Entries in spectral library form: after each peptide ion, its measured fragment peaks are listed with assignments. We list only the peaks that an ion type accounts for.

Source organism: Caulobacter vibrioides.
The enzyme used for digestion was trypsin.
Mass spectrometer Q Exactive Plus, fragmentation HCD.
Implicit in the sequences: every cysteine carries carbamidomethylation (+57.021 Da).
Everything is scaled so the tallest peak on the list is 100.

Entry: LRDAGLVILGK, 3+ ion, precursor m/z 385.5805
84.081	23	Imm-K-17
86.097	100	Imm-L/I
129.103	23	y1-18
130.086	5	y1-17
147.113	12	y1
185.164	13	internal LV-28
186.124	5	y2-18
187.108	5	y2-17
204.135	50	y2
213.160	4	internal LV
317.218	40	y3
350.243	4	y7^2
430.303	26	y4
485.280	4	a5
513.278	32	b5
598.366	23	a6
626.363	37	b6
Conf.: 99%

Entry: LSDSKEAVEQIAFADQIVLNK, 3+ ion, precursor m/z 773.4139
173.129	25	a2
201.125	35	b2
244.130	26	y2-17
258.109	28	internal EQ
261.155	27	y2
374.239	90	y3
473.307	45	y4
544.267	80	b10^2
829.474	43	y7
830.427	92	b8
900.510	82	y8
959.473	35	b9
1047.577	94	y9
1070.499	35	b10-17
1087.525	100	b10
1118.619	77	y10
Conf.: 99%

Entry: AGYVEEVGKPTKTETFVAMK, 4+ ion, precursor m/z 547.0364
278.152	54	y2
285.193	23	internal VGK
286.139	7	internal EVG
292.129	34	b3
320.160	12	internal GYV
327.203	24	internal KPT
349.190	47	y3
358.162	53	internal VEE
448.262	9	y4
457.228	8	internal VEEV
595.328	13	y5
626.834	79	y11^2
632.005	11	y17^3
690.876	25	y12^2
696.372	31	y6
719.385	45	y13^2
768.924	37	y14^2
824.440	15	y15-18^2
825.423	29	y7
833.450	58	y15^2
888.960	34	y16-18^2
897.967	89	y16^2
926.466	32	y8
947.497	9	y17^2
1054.557	10	y9
1252.653	100	y11
Conf.: 99%